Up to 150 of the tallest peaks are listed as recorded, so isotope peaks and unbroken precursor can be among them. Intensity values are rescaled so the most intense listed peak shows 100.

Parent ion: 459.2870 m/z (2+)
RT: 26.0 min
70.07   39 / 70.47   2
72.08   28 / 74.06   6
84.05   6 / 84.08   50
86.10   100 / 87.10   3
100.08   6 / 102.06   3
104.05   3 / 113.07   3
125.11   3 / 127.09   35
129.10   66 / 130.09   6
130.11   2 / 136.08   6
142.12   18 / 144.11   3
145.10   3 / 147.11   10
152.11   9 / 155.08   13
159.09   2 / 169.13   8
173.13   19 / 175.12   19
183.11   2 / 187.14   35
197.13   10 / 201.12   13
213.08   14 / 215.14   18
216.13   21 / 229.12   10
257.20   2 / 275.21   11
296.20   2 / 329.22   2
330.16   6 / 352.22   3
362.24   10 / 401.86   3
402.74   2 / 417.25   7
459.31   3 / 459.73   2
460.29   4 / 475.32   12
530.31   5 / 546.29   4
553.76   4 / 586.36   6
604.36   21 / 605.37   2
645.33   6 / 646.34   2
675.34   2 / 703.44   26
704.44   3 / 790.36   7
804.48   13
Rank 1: LTVELSKK 0.99
Chemical formula: C41H76N10O13; Monoisotopic mass: 916.5593 Da; Mass error: +0.1 ppm; Explained intensity: 69%; Cleavages seen: 7 of 7; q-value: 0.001; From protein: glutamate dehydrogenase [NAD(P)(+)] (DPMN_024306, A0A9D4LPJ0); Species: Dreissena polymorpha; Order not fixed by the main ion series: none
Annotation: 147.11 -> y1, 275.21 -> y2, 362.24 -> y3, 475.32 -> y4, 604.36 -> y5, 703.44 -> y6, 352.22 -> y6(2+), 804.48 -> y7, 215.14 -> b2, 129.10 -> y1-H2O, 130.09 -> y1-NH3, 257.20 -> y2-H2O, 586.36 -> y5-H2O, 197.13 -> b2-H2O, 296.20 -> b3-H2O, 187.14 -> a2, 173.13 -> int TV-CO, 183.11 -> int TV-H2O, 201.12 -> int TV, 216.13 -> int SK, 229.12 -> int VE, 329.22 -> int LSK, 330.16 -> int TVE, 72.08 -> imm(V), 74.06 -> imm(T), 84.05 -> imm(E-H2O), 84.08 -> imm(K-NH3), 86.10 -> imm(L/I), 102.06 -> imm(E), 87.10 -> imm(L/I) 13C, 130.11 -> y1-H2O 13C, 605.37 -> y5 13C, 704.44 -> y6 13C

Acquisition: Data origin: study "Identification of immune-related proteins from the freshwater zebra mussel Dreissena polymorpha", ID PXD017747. Species of origin: Dreissena polymorpha. Protease for the digest: trypsin. The instrument used was Q Exactive HF.